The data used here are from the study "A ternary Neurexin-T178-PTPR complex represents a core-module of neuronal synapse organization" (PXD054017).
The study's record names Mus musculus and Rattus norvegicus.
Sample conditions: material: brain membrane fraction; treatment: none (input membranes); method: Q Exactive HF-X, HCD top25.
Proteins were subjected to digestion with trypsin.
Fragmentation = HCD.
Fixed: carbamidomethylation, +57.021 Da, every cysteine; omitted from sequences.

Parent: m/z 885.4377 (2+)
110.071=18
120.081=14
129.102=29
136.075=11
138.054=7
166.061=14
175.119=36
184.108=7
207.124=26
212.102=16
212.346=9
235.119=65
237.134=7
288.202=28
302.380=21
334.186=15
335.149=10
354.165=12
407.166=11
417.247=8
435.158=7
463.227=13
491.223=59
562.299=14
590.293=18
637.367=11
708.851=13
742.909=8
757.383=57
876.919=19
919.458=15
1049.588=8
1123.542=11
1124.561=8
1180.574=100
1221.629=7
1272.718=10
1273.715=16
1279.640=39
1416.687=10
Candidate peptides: {"[Formyl]-EVPHVGGFGCTLAELR": "85%"}
Molecular formula: C77H120N22O24S
Error: +2.4 ppm
Backbone bonds with an ion: 9 of 15
Stretches of unproven order: E1-V2, G7-F8, G9-A13
Peaks accounted for: {"110.07": "immonium H", "120.08": "immonium F", "175.12": "y1", "207.12": "internal PH-CO", "235.12": "internal PH", "237.13": "internal HV", "288.20": "y2", "334.19": "internal VPH", "354.17": "b3", "417.25": "y3", "463.23": "a4", "491.22": "b4", "562.30": "a5", "590.29": "b5", "708.85": "y13^2", "757.38": "y14^2", "876.92": "precursor-NH3^2", "919.46": "y8", "1123.54": "y10", "1124.56": "y10+i", "1180.57": "y11", "1279.64": "y12", "1416.69": "y13"}